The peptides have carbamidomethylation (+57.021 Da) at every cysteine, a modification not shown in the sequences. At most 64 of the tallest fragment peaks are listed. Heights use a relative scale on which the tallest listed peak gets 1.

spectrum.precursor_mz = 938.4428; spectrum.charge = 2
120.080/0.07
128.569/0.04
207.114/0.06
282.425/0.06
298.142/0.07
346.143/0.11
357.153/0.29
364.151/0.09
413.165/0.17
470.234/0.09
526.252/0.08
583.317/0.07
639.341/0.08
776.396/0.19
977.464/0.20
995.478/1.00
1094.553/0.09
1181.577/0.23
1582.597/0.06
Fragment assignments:
357.153: y3
470.234: y4
583.317: y5
995.478: y9
1094.553: y10
1181.577: y11
364.151: b3
977.464: y9-H2O
346.143: b3-H2O
207.114: a2
298.142: int. PAE
413.165: int. PAED
526.252: int. PAEDI
120.080: immonium F
Best hit: FSEMSLSVPAEDILHSN, probable, 90%
Modified residues: none
Formula: C81H126N20O29S
Error: -0.5 ppm
Cleavages seen: 7 of 16
Taxon: Trichoplusia ni
Precursor neutral mass: 1874.871 Da
Residues the ladder does not order: F1-E3, M4-L6, P9-D12, H15-N17

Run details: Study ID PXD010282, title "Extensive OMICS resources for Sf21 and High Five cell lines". Species in the dataset: Spodoptera frugiperda and Trichoplusia ni. Experimental condition: strain: High Five; material: cells; extract: tryptic peptides, high pH reversed-phase prefractionated; method: MaxQuant Andromeda peak list, HCD FTMS. The protease used was trypsin. Fragment m/z values are singly charged equivalents where a charge could be assigned, and as recorded otherwise.